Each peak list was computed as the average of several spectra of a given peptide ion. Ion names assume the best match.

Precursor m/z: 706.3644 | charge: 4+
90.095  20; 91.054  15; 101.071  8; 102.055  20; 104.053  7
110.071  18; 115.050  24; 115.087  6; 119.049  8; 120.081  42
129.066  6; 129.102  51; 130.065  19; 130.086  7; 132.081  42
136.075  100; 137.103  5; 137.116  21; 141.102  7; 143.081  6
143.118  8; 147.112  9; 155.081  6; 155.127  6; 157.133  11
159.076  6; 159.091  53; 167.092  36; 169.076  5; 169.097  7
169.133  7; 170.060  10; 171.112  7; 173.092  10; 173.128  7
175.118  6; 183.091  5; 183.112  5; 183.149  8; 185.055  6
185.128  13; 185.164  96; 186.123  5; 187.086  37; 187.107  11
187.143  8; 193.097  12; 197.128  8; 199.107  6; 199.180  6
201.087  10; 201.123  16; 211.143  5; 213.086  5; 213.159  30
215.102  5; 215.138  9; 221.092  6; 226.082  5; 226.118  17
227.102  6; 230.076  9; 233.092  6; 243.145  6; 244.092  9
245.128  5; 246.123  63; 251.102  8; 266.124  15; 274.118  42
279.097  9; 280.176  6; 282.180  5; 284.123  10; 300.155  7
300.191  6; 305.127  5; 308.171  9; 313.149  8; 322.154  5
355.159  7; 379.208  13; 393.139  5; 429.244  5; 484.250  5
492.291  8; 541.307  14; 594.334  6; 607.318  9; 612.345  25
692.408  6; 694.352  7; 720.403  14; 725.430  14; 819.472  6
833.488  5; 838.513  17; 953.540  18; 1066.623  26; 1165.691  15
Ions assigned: 102.055 Imm-E; 110.071 Imm-H; 129.102 y_1-18; 130.086 y_1-17; 136.075 Imm-Y; 147.112 y_1; 159.091 Imm-W; 185.164 a_2; 213.159 b_2; 280.176 y_7(3+); 282.180 b_3-18; 300.191 b_3; 393.139 int YDN; 429.244 int SNKV; 541.307 y_4; 594.334 y_5-18; 612.345 y_5; 725.430 y_6; 838.513 y_7; 953.540 y_8; 1066.623 y_9; 1165.691 y_10
Suggested sequence: LVSWYDNETGYSNKVLDLIAHIS(cam)K
Reliability: fairly confident
Could also be: none in contention
PTMs: carbamidomethylation on S23; Theoretical neutral mass: 2821.4287 Da; Cleavages seen: 10 of 23; Protein: Glyceraldehyde-3-phosphate dehydrogenase A (gapA, P0A9B2); Residues: 308-331; Taxon: Escherichia coli; Order not shown by the fragments: L1-V2, W4-K14, H21-S23

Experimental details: Organism: Escherichia coli. Which fragmentation method? HCD.